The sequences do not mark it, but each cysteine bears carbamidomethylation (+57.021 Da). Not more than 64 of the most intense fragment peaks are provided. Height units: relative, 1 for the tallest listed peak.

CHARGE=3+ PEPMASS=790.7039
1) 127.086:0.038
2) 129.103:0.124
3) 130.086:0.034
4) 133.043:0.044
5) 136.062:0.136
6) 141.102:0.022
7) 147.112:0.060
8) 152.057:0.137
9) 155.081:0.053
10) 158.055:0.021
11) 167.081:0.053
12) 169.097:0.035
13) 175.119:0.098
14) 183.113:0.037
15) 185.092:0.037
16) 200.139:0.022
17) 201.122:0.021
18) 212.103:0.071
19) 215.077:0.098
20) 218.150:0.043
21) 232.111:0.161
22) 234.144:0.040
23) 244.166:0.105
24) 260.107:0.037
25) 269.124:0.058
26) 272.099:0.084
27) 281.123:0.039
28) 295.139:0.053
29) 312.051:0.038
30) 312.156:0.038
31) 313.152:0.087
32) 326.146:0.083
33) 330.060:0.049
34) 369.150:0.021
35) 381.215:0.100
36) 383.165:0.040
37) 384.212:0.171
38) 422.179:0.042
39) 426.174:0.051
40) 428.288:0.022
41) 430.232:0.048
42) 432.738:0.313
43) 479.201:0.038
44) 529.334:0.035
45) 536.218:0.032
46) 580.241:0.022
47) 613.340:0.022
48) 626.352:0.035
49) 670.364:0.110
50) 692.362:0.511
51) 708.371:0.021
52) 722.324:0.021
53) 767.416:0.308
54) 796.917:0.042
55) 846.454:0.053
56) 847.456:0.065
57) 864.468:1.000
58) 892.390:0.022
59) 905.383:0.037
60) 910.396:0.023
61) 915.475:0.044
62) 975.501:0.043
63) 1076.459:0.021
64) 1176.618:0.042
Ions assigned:
175.119,y1
613.340,y7
670.364,y8
767.416,y9
384.212,y9 2+
864.468,y10
432.738,y10 2+
1176.618,y13
158.055,b2
215.077,b3
272.099,b4
369.150,b5
426.174,b6
975.501,y11-NH3
127.086,int(GP-CO)
155.081,int(GP)
167.081,int(PS-H2O)
185.092,int(PS)
212.103,int(GGP)
269.124,int(GGGP)
295.139,int(PSQ-H2O)
313.152,int(PSQ)
326.146,int(PGGGG)
Match: (+43.01)-GGGGPGGGGPGGGGASGGPSQPPGGGGPGIR - 0.40

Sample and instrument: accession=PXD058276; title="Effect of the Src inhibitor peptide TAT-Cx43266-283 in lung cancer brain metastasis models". The sample material stems from Mus musculus. Conditions of this sample: extract: phosphopeptides (titanium dioxide enrichment). Digestion: trypsin. Analysis was carried out on Q Exactive.